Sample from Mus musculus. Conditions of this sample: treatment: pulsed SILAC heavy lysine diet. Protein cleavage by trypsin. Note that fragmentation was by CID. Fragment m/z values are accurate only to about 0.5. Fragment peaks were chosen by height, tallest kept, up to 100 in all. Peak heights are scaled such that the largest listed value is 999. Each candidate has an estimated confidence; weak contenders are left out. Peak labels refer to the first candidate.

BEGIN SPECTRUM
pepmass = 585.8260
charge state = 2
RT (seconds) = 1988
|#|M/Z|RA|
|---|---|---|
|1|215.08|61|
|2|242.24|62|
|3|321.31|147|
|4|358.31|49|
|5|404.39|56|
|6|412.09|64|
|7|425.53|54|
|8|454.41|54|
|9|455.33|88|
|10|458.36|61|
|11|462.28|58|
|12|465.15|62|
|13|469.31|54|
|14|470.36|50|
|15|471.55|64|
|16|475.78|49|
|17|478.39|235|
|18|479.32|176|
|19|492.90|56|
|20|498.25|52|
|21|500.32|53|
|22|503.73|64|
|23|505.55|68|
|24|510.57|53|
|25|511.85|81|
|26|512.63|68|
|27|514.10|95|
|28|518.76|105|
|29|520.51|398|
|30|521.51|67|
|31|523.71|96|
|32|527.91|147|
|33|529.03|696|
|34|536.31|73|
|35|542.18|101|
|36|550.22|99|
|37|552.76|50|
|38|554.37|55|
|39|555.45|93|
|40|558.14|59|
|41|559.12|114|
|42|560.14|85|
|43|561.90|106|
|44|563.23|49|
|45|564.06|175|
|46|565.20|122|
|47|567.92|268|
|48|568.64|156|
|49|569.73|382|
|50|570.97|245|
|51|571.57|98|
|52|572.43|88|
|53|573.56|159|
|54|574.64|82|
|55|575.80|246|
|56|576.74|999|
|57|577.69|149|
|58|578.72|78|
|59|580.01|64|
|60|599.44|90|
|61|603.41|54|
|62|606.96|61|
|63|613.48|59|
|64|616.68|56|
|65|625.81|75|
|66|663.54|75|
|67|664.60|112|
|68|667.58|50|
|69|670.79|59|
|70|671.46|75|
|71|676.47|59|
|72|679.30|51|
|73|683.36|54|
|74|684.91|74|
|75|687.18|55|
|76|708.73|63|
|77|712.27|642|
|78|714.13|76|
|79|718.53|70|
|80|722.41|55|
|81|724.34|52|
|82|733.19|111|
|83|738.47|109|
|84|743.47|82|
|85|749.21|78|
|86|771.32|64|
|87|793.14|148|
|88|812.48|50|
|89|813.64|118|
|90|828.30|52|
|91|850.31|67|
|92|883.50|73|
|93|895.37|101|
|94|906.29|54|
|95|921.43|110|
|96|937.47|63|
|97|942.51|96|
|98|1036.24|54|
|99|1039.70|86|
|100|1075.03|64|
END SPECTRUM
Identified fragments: 321.31 -> y3 +APK(+6), 455.33 -> y4 +K(+6), 568.64 -> y5 +I, 813.64 -> y7 +MN, 942.51 -> y8 +E, 1039.70 -> y9 +P, 520.51 -> y9++, 358.31 -> b3 +MPE, 603.41 -> b5 +MN, 921.43 -> b8 +IK(+6)A, 576.74 -> prec-H2O++
Sequences that fit: {"MPEMNIK(+6)APK(+6)": "very likely"}
Chemical formula: C38[13C]12H87N13O14S2; Theoretical neutral mass: 1169.6339 Da; Bonds covered: 7 of 9; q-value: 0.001; From protein: AHNAK nucleoprotein (Ahnak, E9Q616); Protein's organism: Mus musculus; Order not fixed by the main ion series: M4-N5, P9-K10